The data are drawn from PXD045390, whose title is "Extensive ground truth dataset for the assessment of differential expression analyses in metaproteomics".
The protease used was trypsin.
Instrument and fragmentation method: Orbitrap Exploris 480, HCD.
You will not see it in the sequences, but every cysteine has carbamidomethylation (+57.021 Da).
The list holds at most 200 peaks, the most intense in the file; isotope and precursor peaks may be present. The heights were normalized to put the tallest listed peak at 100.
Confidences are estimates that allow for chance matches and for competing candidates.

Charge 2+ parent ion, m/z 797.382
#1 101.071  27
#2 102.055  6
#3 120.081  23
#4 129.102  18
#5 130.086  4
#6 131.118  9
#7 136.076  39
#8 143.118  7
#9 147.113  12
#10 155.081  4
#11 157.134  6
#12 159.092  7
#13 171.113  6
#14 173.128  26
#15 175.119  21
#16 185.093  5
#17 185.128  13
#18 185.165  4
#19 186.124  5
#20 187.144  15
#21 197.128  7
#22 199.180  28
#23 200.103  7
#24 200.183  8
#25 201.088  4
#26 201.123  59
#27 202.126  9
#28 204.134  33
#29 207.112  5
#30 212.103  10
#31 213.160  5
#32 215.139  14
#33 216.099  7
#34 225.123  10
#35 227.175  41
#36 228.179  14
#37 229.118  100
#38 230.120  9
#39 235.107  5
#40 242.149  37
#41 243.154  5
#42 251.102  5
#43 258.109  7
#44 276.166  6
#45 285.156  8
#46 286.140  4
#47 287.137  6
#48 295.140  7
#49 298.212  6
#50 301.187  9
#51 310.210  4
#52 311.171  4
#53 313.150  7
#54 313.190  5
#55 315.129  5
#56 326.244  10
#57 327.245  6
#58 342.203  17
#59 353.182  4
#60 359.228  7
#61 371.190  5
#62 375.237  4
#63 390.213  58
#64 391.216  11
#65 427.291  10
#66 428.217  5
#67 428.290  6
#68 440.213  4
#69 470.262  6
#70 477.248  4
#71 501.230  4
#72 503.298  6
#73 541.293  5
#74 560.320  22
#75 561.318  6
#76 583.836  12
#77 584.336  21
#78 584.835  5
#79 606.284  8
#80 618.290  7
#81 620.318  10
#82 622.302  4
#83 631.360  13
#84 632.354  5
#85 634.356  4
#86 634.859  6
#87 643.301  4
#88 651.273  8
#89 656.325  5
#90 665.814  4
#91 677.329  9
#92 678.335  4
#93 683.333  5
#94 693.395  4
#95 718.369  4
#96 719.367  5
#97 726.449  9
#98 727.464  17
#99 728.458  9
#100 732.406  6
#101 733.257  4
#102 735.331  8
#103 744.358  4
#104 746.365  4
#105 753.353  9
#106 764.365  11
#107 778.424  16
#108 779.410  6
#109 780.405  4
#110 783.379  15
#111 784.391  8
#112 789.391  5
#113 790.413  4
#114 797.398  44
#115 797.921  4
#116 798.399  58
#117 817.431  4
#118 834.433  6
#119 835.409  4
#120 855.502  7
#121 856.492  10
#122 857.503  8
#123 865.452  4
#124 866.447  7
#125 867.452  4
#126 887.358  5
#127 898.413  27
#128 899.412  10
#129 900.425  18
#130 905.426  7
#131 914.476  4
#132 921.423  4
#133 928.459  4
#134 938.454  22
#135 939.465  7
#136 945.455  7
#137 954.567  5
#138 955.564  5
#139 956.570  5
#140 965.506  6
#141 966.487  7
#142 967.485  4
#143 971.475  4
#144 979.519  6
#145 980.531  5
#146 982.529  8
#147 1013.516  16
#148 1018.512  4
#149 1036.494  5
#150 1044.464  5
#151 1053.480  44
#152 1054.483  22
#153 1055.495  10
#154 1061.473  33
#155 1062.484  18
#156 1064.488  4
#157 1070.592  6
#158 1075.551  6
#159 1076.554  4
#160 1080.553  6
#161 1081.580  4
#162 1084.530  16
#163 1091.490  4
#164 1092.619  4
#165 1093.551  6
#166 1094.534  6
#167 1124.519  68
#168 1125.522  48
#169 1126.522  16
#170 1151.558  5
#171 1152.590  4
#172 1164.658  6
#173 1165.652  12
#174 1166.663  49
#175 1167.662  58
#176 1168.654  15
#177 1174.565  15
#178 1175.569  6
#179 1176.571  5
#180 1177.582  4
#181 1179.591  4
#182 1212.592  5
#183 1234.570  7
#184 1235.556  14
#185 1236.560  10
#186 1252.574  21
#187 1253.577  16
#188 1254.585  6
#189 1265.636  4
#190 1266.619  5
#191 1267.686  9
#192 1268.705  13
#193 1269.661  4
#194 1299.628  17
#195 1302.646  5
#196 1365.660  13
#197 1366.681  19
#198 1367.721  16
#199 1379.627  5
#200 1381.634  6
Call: VELQADCFAGIWGK - 0.90
Modifications: only the fixed ones
Observed mass: 1592.749 Da
Stretches of unproven order: V1-E2
Ions assigned:
m/z 147.113: y1
m/z 204.134: y2
m/z 390.213: y3
m/z 503.298: y4
m/z 560.320: y5
m/z 631.360: y6
m/z 778.424: y7
m/z 938.454: y8
m/z 1053.480: y9
m/z 1124.519: y10
m/z 1252.574: y11
m/z 1365.660: y12
m/z 683.333: y12++
m/z 229.118: b2
m/z 342.203: b3
m/z 470.262: b4
m/z 541.293: b5
m/z 656.325: b6
m/z 1091.490: b10
m/z 129.102: y1-H2O
m/z 130.086: y1-NH3
m/z 186.124: y2-H2O
m/z 921.423: y8-NH3
m/z 1234.570: y11-H2O
m/z 1235.556: y11-NH3
m/z 201.123: a2
m/z 242.149: AGI internal
m/z 315.129: QAD internal
m/z 353.182: ELQ-H2O internal
m/z 371.190: ELQ internal
m/z 101.071: imm Q
m/z 102.055: imm E
m/z 120.081: imm F
m/z 159.092: imm W
m/z 202.126: a2 M+1
m/z 230.120: b2 M+1
m/z 243.154: AGI internal M+1
m/z 391.216: y3 M+1
m/z 561.318: y5 M+1
m/z 939.465: y8 M+1
m/z 1054.483: y9 M+1
m/z 1055.495: y9 M+2
m/z 1125.522: y10 M+1
m/z 1126.522: y10 M+2
m/z 1236.560: y11-NH3 M+1
m/z 1253.577: y11 M+1
m/z 1254.585: y11 M+2
Further peaks fit a co-eluting peptide: FSYSSMTTPSQLYDYNMVTR, 3+, precursor 797.69. Ions: y1 175.119, b2 235.107, y2 276.166, y3 375.237, y5 620.318, y6 783.379, y7 898.413, y8 1061.473